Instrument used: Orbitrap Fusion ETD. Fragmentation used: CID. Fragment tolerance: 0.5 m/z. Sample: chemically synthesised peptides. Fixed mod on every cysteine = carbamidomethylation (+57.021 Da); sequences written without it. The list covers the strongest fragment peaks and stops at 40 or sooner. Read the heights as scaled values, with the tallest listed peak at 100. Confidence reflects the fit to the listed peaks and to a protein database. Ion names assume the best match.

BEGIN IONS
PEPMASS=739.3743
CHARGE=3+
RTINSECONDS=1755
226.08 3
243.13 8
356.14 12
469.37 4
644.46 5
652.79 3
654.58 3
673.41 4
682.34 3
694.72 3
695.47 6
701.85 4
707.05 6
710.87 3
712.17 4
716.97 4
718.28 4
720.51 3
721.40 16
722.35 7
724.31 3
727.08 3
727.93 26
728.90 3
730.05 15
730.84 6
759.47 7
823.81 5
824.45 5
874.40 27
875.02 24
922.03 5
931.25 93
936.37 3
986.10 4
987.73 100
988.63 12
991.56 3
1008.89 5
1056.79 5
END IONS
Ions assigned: 226.08 (b2-NH3), 243.13 (b2), 356.14 (b3), 469.37 (b4), 644.46 (y12²⁺), 682.34 (b6-NH3), 694.72 (y13²⁺), 759.47 (y14²⁺), 823.81 (y15²⁺), 874.40 (y16²⁺), 931.25 (y17²⁺), 987.73 (y18²⁺)
ID: NQIITEETGSAVEPSDEIKR
Reliability: high
Could also be: none
Molecular formula: C92H154N26O37
Calculated monoisotopic mass: 2215.0968 Da
Share of listed intensity explained: 59%
Measured neutral mass: 2215.101 Da
Order not shown by the fragments: N1-Q2, G9-R20